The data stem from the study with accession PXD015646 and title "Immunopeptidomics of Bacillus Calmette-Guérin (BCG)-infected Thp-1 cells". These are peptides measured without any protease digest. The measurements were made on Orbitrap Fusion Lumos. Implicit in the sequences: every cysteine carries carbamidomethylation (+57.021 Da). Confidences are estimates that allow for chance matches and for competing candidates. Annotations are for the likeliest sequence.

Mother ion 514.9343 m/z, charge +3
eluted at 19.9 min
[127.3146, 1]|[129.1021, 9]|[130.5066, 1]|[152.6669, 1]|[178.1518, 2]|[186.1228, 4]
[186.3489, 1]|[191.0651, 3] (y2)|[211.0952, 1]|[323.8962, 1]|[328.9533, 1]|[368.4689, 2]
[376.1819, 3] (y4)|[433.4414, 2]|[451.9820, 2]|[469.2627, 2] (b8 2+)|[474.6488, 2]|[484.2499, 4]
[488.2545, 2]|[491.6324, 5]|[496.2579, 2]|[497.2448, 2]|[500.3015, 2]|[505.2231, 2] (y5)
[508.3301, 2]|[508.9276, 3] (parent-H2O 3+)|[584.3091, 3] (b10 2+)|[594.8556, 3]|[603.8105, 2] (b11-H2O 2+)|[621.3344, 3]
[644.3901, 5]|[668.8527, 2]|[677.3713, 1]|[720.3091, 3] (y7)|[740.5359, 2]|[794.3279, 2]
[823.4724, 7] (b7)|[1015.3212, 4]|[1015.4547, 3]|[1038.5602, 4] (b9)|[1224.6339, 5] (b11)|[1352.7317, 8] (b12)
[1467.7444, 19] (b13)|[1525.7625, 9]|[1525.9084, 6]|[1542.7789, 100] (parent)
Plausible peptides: {"PKRKSPENTEGKDG": "99%"}
Mods: none; Formula: C63H107N21O24; Monoisotopic mass: 1541.7798 Da; Backbone bonds with an ion: 7 of 13; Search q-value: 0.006; Protein: High mobility group nucleosome-binding domain-containing protein 3 (HMGN3, Q15651); Residues whose order the peaks leave open: P1-E7